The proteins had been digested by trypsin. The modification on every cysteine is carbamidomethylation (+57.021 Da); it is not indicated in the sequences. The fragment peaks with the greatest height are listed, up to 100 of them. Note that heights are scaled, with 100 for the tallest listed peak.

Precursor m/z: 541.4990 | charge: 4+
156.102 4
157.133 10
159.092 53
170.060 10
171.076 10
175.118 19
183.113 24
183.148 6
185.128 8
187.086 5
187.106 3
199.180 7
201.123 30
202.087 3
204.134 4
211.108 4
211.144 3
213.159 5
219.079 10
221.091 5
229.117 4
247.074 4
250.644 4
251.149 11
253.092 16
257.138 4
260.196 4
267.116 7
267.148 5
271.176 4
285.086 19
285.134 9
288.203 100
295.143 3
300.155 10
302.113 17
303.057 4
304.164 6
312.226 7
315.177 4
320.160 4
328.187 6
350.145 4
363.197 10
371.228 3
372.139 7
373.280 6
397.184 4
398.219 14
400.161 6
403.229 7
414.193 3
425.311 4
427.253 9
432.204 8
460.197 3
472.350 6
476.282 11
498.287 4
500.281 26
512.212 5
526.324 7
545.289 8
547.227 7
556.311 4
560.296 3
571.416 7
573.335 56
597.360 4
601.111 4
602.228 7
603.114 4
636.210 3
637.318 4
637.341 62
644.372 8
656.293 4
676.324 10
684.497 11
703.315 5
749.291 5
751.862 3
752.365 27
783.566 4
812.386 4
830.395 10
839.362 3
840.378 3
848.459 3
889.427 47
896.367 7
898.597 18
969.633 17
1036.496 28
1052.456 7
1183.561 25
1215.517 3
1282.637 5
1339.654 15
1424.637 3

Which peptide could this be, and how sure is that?
EVWDMYGVFFHDHPDLR (prob. 99%)

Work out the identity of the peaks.
y1	175.118
y2	288.203
y3	403.229
y4	500.281
y4++	250.644
y5	637.341
y6	752.365
y7	889.427
y8	1036.496
y9	1183.561
y10	1282.637
y11	1339.654
y12++	751.862
b2	229.117
y2-NH3	271.176
b2-H2O	211.108
b3-H2O	397.184
b4-H2O	512.212
a2	201.123
DM-CO internal	219.079
YG internal	221.091
DM internal	247.074
HD internal	253.092
FH-CO internal	257.138
FF-CO internal	267.148
FH internal	285.134
FF internal	295.143
WD internal	302.113
GVF internal	304.164
YGV internal	320.160
DHP internal	350.145
FHD internal	400.161
FFH internal	432.204
FFHD internal	547.227
imm. W	159.092

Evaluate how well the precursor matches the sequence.
The deviation from the calculated m/z of 541.4993 is -0.5 ppm.

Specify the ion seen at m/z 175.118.
The ion y1 gives the peak at m/z 175.118; it corresponds to the last residue (R), charge 1+.

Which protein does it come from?
NADH dehydrogenase [ubiquinone] iron-sulfur protein 3, mitochondrial (A0A3Q0KJ51), residues 160 to 176.

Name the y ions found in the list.
y1, y2, y3, y4, y5, y6, y7, y8, y9, y10, y11 and y12.